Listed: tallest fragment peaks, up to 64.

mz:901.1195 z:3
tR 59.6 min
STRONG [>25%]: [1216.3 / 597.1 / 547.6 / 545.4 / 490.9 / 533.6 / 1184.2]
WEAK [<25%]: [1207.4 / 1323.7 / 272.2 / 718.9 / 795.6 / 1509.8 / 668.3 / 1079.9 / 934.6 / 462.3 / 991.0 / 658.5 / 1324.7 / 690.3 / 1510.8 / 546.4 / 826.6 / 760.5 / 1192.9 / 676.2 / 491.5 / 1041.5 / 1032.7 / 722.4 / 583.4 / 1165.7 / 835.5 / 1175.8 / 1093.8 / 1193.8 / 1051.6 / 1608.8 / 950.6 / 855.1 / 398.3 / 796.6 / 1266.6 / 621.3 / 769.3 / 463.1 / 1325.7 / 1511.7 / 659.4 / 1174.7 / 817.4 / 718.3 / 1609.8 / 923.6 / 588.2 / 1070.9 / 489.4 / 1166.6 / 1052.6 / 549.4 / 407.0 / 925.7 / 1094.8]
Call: [TMT6plex]-VTDLHQGIVWGTNTDLTSM[Oxidation]DPR
Est. probability: 0.99
PTMs: a TMT 6/10/11-plex tag on the N-terminus and oxidation on M19 | Chemical formula: C113[13C]4H186N31[15N]O39S | Calculated mass: 2700.3380 Da | Precursor mass error: -0.5 ppm | Share of listed intensity explained: 58% | Bonds covered: 16 of 21 | Species: Pelagomonas calceolata | Observed mass: 2700.337 Da | Residues whose order the peaks leave open: V1-D3, S18-D20, P21-R22
Labelled peaks:
y(2): 272.2
b(5)²⁺: 398.3
b(6)²⁺: 462.3
b(7)²⁺: 490.9
b(3): 545.4
b(3) 13C: 546.4
b(8)²⁺: 547.6
y(10)²⁺: 583.4
b(9)²⁺: 597.1
y(5): 621.3
b(4): 658.5
b(4) 13C: 659.4
b(10)²⁺: 690.3
y(6): 722.4
b(12)²⁺: 769.3
b(5): 795.6
b(5) 13C: 796.6
y(7): 835.5
b(6): 923.6
y(8): 950.6
b(16)²⁺: 991.0
b(17)²⁺: 1041.5
y(9): 1051.6
y(9) 13C: 1052.6
b(8): 1093.8
b(8) 13C: 1094.8
y(10): 1165.7
y(10) 13C: 1166.6
b(9)-H2O: 1174.7
b(9)-NH3: 1175.8
b(9): 1192.9
b(9) 13C: 1193.8
y(11): 1266.6
y(12): 1323.7
y(12) 13C: 1324.7
y(13): 1509.8
y(13) 13C: 1510.8
y(14): 1608.8
y(14) 13C: 1609.8

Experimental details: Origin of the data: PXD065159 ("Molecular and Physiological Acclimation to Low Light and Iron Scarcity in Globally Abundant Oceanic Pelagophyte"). Organism of origin: Pelagomonas calceolata. Experimental condition: strain: CCMP1756; material: cells; medium: Aquil synthetic seawater; mixed conditions: iron replete, deplete and resupply at high and low light, day and night, plus pooled reference; fraction: 10. For digestion, trypsin was used. Precursors were fragmented using CID; instrument: LTQ Orbitrap Velos. The fragment scans are low resolution (about ±0.5 m/z).